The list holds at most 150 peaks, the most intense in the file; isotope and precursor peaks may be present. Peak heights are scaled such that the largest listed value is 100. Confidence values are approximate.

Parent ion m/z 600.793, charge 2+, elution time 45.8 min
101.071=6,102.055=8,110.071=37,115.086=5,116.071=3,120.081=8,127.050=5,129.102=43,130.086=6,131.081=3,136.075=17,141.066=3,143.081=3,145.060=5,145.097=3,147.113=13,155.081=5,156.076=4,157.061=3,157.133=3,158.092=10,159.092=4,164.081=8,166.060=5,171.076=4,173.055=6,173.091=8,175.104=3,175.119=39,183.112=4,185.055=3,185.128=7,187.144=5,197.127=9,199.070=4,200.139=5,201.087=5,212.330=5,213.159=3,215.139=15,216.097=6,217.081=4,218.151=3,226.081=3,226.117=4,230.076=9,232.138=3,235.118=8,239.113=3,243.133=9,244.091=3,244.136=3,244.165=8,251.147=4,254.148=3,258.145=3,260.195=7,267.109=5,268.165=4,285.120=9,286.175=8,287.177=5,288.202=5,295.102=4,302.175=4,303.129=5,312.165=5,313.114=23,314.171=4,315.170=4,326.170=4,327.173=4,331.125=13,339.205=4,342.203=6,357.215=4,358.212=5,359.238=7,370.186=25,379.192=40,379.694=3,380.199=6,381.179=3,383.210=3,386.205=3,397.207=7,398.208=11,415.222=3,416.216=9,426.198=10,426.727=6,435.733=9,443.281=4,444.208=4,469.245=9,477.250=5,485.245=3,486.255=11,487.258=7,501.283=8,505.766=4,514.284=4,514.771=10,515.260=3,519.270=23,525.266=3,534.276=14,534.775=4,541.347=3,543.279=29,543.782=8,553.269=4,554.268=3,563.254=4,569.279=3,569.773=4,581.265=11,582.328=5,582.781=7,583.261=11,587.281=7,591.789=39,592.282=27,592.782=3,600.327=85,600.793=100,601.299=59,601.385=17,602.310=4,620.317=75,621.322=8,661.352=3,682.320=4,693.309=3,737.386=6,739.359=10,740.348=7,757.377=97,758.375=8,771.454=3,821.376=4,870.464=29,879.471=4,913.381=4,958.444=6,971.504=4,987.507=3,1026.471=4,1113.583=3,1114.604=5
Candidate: N(deam)GGTLHTC(cam)ALR (confidence 99%)
Mods: deamidation on N1 and carbamidomethylation on C8
Molecular formula: C48H81N17O17S
Cleavages seen: 10 of 10
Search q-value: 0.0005
Residues whose order the peaks leave open: none
Interpreted peaks: y1 175.119; y2 288.202; y3 359.238; y4 519.270; y5 620.317; y6 757.377; y6++ 379.192; y7 870.464; y7++ 435.733; y8 971.504; y8++ 486.255; y9++ 514.771; y10++ 543.279; b2 173.055; b3 230.076; b4 331.125; b5 444.208; b6 581.265; b7 682.320; b9 913.381; b10 1026.471; y1-NH3 158.092; y6-H2O 739.359; y6-NH3 740.348; y6-H2O++ 370.186; y7-H2O++ 426.727; y8-H2O++ 477.250; y9-H2O++ 505.766; y10-H2O++ 534.276; b4-H2O 313.114; b5-H2O 426.198; b6-H2O 563.254; a2 145.060; a4 303.129; a5 416.216; a6 553.269; precursor-H2O++ 591.789; precursor-NH3++ 592.282; precursor++ 600.793; internal-AL-CO 157.133; internal-AL 185.128; internal-TL-CO 187.144; internal-TL-H2O 197.127; internal-TL 215.139; internal-GGT 216.097; internal-HT 239.113; immonium H 110.071; y6++ M+1 379.694; y10-H2O++ M+1 534.775; y10++ M+1 543.782; precursor-NH3++ M+1 592.782; precursor++ M+1 601.299; y5 M+1 621.322; y6 M+1 758.375

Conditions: Species: Mus musculus. The sample: genotype: wild type; material: kidney; extract: integral membrane fraction (carbonate-extracted); time: adult. Enzymatic digestion was performed using trypsin.